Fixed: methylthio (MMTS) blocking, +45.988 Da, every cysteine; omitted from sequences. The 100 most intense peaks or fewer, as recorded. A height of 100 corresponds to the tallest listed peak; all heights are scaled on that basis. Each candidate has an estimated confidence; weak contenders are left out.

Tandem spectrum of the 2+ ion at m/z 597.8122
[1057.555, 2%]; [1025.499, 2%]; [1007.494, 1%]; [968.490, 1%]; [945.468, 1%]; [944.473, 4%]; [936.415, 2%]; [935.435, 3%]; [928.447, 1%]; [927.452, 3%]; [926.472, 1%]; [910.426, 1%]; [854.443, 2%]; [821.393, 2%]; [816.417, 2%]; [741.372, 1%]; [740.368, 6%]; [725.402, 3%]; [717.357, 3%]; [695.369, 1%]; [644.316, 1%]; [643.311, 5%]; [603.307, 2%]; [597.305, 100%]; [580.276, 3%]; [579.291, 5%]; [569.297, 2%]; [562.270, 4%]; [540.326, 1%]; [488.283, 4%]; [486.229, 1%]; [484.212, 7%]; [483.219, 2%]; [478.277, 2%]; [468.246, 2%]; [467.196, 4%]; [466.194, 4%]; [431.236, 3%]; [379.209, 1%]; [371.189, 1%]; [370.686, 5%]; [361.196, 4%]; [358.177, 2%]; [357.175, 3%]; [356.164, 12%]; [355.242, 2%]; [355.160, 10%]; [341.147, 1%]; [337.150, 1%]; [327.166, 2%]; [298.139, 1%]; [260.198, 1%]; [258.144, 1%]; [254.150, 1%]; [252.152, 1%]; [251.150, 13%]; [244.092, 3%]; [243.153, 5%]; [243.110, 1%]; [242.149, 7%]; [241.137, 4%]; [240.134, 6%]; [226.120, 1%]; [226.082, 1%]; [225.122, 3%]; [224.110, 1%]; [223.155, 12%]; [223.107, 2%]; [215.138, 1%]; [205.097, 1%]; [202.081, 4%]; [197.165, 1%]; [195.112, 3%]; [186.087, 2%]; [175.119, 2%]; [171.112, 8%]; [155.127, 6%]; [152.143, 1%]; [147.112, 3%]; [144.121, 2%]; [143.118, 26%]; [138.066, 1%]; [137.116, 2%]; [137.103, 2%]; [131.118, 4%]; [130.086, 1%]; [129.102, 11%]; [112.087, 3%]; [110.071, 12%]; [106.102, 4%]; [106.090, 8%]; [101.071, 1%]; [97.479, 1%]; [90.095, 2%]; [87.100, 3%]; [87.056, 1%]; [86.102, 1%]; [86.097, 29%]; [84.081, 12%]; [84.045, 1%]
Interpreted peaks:
| m/z | ion |
|---|---|
| 147.11 | y1 |
| 260.20 | y2 |
| 488.28 | y4 |
| 603.31 | y5 |
| 717.36 | y6 |
| 816.42 | y7 |
| 944.47 | y8 |
| 1057.56 | y9 |
| 251.15 | b2 |
| 379.21 | b3 |
| 478.28 | b4 |
| 821.39 | b7 |
| 935.44 | b8 |
| 129.10 | y1-H2O |
| 130.09 | y1-NH3 |
| 927.45 | y8-NH3 |
| 361.20 | b3-H2O |
| 223.16 | a2 |
| 84.05 | imm(Q-NH3) |
| 84.08 | imm(K-NH3) |
| 86.10 | imm(L/I) |
| 87.06 | imm(N) |
| 101.07 | imm(Q) |
| 110.07 | imm(H) |
| 87.10 | imm(L/I)+i |
| 252.15 | b2+i |
| 928.45 | y8-NH3+i |
| 945.47 | y8+i |
Proposed peptides:
- HLQVNN[Deamidated]NNLK 0.95
PTMs: deamidation on N6
Chemical formula: C50H83N17O17
Monoisotopic mass: 1193.6153 Da
Share of listed intensity explained: 30%
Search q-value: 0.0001
From protein: Uncharacterized protein YHR097C (YHR097C, P38809)
Location: 300-309
Organism: Saccharomyces cerevisiae
Precursor neutral mass: 1193.610 Da

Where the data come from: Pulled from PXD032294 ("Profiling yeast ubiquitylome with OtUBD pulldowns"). Sampled organism(s): Saccharomyces cerevisiae. Conditions of this sample: material: whole cell lysate, affinity pulldown eluate; medium: YPD; time: mid-exponential phase. Protease for the digest: trypsin. Tandem mass spectra were obtained on Q Exactive.